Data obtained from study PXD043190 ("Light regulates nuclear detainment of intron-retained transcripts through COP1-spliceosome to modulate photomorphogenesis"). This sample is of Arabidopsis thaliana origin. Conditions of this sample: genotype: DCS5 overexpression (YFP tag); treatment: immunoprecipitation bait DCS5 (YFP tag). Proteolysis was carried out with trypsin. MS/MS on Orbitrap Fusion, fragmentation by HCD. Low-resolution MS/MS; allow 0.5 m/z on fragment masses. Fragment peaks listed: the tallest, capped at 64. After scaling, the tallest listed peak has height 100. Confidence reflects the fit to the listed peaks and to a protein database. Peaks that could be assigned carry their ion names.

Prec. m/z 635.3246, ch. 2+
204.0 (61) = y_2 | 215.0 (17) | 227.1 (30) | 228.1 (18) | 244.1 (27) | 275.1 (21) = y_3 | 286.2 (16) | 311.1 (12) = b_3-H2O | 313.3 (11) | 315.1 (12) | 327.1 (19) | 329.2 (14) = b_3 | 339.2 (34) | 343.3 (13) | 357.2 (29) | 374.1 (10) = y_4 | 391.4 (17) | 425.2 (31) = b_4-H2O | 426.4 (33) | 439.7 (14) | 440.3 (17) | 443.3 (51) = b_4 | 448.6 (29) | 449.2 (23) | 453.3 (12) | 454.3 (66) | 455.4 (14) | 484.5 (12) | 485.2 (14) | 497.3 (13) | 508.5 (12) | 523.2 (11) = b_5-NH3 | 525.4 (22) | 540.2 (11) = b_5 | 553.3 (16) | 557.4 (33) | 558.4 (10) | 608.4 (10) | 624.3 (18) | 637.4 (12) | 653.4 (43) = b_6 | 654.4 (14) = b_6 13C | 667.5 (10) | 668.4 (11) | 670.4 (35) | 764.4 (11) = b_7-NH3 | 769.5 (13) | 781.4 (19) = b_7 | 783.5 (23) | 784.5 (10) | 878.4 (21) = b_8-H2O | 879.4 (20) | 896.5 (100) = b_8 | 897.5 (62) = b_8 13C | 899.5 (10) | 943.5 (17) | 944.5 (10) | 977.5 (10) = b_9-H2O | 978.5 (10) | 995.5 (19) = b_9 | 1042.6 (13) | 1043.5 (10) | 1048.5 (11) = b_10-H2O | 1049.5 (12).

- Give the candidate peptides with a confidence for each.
  QSLNPLQDVAAN
P(correct): 99%

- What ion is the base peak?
  It is b_8 at m/z 896.5: the first 8 residues (QSLNPLQD), charge 1+.